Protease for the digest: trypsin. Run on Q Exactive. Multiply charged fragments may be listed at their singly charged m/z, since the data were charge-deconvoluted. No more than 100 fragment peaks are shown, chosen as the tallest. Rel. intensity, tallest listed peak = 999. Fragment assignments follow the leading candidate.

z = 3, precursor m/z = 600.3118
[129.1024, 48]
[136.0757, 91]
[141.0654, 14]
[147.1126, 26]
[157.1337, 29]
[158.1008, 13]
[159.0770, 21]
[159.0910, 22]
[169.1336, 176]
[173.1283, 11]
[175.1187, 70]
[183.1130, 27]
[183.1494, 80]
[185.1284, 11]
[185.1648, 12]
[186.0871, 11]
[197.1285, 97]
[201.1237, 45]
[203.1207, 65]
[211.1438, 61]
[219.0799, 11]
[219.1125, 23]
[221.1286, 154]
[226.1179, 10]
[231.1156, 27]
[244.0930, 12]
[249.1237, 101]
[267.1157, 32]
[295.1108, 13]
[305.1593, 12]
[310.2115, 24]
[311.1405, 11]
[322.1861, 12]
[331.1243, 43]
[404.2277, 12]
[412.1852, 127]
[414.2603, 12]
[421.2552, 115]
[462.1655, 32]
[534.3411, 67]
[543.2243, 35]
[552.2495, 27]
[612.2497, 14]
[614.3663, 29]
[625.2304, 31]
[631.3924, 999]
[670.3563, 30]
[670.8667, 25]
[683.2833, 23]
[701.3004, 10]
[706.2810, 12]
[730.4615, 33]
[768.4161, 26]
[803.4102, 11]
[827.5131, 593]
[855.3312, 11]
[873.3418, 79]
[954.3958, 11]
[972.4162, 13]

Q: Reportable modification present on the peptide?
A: None to report.

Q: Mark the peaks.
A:
175.1187,y_1
322.1861,y_2
421.2552,y_3
534.3411,y_4
631.3924,y_5
730.4615,y_6
827.5131,y_7
414.2603,y_7++
249.1237,b_2
412.1852,b_3
543.2243,b_4
701.3004,b_6
873.3418,b_8
972.4162,b_9
305.1593,y_2-NH3
404.2277,y_3-NH3
614.3663,y_5-NH3
231.1156,b_2-H2O
612.2497,b_5-H2O
683.2833,b_6-H2O
855.3312,b_8-H2O
954.3958,b_9-H2O
221.1286,a_2
141.0654,internal-SA-H2O
159.0770,internal-SA
169.1336,internal-VP-CO
183.1494,internal-PI-CO
197.1285,internal-VP
211.1438,internal-PI
219.0799,internal-MS
244.0930,internal-AGD
267.1157,internal-YM-CO
295.1108,internal-YM
310.2115,internal-VPI
311.1405,internal-FY
331.1243,internal-SAGD
136.0757,Imm-Y

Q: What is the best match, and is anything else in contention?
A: TFYMSAGDVPVPIVFR 99%

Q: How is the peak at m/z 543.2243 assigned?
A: The m/z 543.2243 peak is b_4, meaning the first 4 residues (TFYM), charge 1+.

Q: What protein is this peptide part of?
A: Pyruvate dehydrogenase E1 component subunit beta (NEMVEDRAFT_v1g236978, A7S6S9), residues 134 to 149.

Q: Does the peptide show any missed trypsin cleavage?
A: It has none.

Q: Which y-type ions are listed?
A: y1, y2, y3, y4, y5, y6 and y7.